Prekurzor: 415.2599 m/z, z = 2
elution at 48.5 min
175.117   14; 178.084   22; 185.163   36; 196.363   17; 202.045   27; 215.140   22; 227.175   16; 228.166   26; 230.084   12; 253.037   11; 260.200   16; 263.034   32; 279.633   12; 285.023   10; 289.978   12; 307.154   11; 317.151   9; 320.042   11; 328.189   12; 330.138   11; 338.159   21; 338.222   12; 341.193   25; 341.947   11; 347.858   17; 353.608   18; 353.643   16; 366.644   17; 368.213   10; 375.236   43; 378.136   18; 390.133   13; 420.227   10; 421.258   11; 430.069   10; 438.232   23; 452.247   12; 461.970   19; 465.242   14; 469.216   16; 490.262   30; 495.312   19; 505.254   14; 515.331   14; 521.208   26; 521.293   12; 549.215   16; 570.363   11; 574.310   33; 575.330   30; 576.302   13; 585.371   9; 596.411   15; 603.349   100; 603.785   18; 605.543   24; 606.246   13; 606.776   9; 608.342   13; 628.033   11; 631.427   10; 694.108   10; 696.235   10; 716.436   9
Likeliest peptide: LIIDVTR
Estimated probability: 65%
Alternatives: LLIDSLR - 35%
Observed mass: 828.505 Da
Ion assignments (first sequence): 175.117 -> y1, 227.175 -> b2, 375.236 -> y3, 490.262 -> y4, 603.349 -> y5, 716.436 -> y6

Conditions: The sample is from Mus musculus. Cleaved with trypsin. The spectra were recorded on impact II.